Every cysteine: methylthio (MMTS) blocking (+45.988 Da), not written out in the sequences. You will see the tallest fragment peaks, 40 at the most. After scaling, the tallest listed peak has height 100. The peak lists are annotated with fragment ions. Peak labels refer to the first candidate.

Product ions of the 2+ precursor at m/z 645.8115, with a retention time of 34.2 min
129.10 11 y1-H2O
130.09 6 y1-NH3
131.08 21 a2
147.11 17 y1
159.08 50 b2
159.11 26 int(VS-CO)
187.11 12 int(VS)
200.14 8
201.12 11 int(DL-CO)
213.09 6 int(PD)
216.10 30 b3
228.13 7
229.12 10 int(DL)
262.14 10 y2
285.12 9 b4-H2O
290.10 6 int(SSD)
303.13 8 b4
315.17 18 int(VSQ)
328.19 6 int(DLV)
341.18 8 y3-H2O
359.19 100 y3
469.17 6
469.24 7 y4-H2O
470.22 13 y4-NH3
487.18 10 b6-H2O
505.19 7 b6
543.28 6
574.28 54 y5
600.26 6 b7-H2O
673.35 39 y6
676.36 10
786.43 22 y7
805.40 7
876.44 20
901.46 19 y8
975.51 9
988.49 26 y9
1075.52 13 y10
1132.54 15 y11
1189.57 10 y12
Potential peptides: {"TGGSSDLVSQPDK": "99%"}
Calculated mass: 1289.6099 Da; Precursor mass error: -1.1 ppm; Matched intensity: 89%; Backbone bonds with an ion: 11 of 12; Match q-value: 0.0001; Protein: Small acidic protein-like domain-containing protein (AXG93_2841s1210, A0A176WR45); Location: 660-672; Taxon: Marchantia polymorpha; Observed mass: 1289.608 Da; Order not fixed by the main ion series: S9-Q10

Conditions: Sample source (organism): Marchantia polymorpha. Digestion enzyme: trypsin. Run on Orbitrap Exploris 480, fragmented with HCD.